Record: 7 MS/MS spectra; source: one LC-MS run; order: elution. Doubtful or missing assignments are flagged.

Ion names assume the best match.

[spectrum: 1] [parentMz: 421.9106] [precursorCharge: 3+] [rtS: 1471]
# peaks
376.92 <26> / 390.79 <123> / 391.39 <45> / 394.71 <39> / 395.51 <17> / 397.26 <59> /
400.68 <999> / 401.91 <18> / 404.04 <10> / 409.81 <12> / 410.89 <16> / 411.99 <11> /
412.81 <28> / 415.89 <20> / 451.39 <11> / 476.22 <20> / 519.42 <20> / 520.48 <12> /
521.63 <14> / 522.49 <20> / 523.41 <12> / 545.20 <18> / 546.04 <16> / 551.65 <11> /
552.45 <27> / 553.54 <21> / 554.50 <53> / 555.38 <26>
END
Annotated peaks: nothing assigned
Shortlist: none found

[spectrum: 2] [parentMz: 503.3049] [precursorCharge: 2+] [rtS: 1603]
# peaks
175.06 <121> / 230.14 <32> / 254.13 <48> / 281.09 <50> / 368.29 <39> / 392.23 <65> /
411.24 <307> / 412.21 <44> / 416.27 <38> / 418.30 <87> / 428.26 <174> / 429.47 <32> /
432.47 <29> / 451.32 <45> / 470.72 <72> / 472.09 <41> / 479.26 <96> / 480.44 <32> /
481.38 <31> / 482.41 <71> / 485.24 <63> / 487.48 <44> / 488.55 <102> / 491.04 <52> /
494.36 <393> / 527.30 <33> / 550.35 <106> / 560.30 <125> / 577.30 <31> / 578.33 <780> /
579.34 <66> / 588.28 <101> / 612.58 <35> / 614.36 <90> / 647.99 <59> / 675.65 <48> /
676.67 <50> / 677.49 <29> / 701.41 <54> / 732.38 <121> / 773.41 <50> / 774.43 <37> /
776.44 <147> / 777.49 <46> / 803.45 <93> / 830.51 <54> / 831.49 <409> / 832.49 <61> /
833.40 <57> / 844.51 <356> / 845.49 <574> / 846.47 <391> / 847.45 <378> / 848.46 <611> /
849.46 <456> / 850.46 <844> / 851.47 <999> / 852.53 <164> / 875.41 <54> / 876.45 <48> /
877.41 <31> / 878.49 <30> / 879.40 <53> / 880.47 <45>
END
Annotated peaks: y(1) +R = 175.06 | y(4) +PGV = 428.26 | y(5) +V = 527.30 | y(6) +S = 614.36 | b(1) +[TMTpro]-S = 392.23 | b(2) +S = 479.26 | b(3) +V = 578.33 | b(5) +PG = 732.38 | b(6) +V = 831.49 | y(4)-NH3 = 411.24 | b(3)-H2O = 560.30 | a(2) = 451.32 | a(3) = 550.35 | a(6) = 803.45 | parent-H2O²⁺ = 494.36 | y(4)-NH3 isotope = 412.21 | b(2) isotope = 480.44 | b(3) isotope = 579.34 | b(6) isotope = 832.49
Shortlist:
1. [TMTpro]-SSVPGVR: highly likely, 85%

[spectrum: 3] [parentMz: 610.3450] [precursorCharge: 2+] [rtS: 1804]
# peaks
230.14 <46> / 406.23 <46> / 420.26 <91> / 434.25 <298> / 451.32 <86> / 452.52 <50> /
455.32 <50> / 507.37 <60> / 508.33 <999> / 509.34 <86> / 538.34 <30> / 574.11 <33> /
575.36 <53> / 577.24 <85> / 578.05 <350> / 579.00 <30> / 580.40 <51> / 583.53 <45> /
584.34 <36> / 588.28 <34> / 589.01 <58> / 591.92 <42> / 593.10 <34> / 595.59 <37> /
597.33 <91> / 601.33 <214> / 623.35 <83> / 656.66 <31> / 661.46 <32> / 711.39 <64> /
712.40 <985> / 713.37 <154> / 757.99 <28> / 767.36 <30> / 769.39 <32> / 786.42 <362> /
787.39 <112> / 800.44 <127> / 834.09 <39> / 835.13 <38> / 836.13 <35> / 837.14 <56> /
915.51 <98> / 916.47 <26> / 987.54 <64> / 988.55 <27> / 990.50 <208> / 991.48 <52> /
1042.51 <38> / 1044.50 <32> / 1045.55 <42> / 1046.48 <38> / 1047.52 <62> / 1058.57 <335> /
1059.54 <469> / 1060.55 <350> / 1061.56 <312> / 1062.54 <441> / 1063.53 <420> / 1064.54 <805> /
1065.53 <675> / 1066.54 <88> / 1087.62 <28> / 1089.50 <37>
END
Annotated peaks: nothing assigned
Shortlist: none found

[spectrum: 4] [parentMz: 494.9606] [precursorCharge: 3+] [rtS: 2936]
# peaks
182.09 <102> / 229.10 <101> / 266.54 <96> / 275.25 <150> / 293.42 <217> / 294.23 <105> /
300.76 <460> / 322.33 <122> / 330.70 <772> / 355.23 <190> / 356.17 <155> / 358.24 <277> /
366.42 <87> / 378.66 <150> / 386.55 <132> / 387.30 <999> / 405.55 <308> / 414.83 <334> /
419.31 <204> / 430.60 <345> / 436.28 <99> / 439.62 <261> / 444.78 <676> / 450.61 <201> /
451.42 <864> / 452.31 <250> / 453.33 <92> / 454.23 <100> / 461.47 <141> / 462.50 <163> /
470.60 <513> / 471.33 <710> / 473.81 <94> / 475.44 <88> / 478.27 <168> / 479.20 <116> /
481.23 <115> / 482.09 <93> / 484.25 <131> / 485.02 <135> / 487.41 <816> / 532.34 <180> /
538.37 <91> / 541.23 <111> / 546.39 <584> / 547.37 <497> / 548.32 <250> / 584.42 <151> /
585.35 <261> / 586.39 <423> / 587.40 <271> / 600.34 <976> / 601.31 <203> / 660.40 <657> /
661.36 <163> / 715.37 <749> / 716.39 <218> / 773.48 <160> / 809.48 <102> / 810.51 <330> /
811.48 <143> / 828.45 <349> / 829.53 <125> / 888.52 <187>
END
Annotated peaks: y(1) +K[TMTpro] = 451.42 | b(1) +[TMTpro]-N = 419.31 | b(2) +L = 532.34
Shortlist:
1. [TMTpro]-NLELEEK[TMTpro]: less likely, 25%

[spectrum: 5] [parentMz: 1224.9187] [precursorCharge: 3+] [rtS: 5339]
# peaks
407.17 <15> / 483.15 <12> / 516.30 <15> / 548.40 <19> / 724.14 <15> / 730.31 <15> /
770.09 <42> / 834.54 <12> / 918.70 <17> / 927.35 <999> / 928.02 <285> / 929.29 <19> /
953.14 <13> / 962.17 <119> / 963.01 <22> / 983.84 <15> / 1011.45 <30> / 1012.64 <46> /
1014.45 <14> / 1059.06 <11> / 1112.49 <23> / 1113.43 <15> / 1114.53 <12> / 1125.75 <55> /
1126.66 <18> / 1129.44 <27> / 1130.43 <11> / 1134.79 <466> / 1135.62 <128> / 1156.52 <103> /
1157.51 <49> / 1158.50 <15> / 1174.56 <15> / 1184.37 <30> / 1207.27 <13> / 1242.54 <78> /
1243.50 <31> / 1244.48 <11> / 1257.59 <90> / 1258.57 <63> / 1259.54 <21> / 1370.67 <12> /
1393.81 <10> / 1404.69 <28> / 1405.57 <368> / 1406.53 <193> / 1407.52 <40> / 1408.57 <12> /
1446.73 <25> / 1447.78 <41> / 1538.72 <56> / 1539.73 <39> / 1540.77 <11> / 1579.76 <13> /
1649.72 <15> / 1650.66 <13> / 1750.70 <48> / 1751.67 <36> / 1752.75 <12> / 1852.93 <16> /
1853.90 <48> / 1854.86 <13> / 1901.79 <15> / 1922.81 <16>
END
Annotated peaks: y(10) = 1156.52 | y(11) +T = 1257.59 | y(14) +PAL = 1538.72 | y(14)²⁺ = 770.09 | y(18)²⁺ = 962.17 | y(19)²⁺ +T = 1012.64 | y(21)²⁺ +PM[Oxidation] = 1134.79 | b(6) = 1014.45 | b(7) +D = 1129.44 | b(8) +I = 1242.54 | b(9) +Y = 1405.57 | b(12) +PM[Oxidation]T = 1750.70 | y(8)-NH3 = 927.35 | b(7)-NH3 = 1112.49 | b(7)-NH3 isotope = 1113.43 | b(7) isotope = 1130.43 | y(10) isotope = 1157.51 | b(8) isotope = 1243.50 | y(11) isotope = 1258.57 | b(9) isotope = 1406.53 | y(14) isotope = 1539.73 | b(12) isotope = 1751.67
Shortlist:
1. [TMTpro]-SDSYQEDIYPM[Oxidation]TPGTEPALTPDEWLGGINR: highly likely, 90%

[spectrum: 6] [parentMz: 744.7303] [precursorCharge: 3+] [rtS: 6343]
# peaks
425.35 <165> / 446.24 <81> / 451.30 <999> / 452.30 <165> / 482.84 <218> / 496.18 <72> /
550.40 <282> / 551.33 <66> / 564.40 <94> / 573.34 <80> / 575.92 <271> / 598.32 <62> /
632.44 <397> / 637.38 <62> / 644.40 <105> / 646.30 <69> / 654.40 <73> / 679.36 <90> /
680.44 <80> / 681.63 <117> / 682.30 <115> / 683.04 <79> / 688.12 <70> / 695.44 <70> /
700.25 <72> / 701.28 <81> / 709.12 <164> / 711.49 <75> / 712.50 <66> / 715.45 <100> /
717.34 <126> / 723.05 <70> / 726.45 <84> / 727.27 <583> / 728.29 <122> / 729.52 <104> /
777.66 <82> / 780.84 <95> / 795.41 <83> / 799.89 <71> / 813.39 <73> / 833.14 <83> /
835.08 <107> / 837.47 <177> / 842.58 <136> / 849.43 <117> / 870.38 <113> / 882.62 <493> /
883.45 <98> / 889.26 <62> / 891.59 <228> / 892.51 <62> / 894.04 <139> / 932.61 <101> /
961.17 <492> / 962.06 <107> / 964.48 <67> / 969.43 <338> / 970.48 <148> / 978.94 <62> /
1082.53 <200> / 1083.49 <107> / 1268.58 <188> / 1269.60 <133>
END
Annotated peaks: nothing assigned
Shortlist: no confident match

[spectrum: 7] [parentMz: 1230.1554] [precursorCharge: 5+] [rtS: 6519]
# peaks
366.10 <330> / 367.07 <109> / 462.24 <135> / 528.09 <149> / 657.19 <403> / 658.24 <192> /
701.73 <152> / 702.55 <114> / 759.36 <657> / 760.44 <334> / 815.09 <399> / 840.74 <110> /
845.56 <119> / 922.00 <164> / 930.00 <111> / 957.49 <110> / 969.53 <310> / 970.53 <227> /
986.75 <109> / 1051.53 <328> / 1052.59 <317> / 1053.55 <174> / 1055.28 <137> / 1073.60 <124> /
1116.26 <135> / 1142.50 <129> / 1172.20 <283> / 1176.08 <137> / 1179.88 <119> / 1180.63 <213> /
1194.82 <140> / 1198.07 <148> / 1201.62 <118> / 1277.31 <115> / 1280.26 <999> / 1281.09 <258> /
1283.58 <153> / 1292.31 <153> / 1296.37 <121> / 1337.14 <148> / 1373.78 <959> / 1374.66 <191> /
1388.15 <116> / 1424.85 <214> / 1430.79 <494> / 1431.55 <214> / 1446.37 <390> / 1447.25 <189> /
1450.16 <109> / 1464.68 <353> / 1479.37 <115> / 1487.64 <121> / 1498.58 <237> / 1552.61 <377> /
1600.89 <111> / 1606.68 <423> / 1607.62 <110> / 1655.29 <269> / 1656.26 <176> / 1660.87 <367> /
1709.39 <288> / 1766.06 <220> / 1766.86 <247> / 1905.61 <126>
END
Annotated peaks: nothing assigned
Shortlist: unidentified

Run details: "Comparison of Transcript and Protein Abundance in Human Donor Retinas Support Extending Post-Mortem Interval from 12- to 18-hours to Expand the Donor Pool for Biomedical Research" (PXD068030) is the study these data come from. Sample: Homo sapiens. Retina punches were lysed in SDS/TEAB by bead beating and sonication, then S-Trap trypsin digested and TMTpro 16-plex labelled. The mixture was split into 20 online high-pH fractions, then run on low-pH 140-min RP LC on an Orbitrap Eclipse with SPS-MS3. Sample details: material: retina (macular punch inferior to fovea); mixed in multiplex: post-mortem interval 12 h and 18 h, 7 donors; fraction: high pH fraction 21% acetonitrile. Protease for the digest: trypsin. MS instrument: Orbitrap Eclipse | fragmentation: CID. MS2 resolution: low (0.5 m/z tolerance).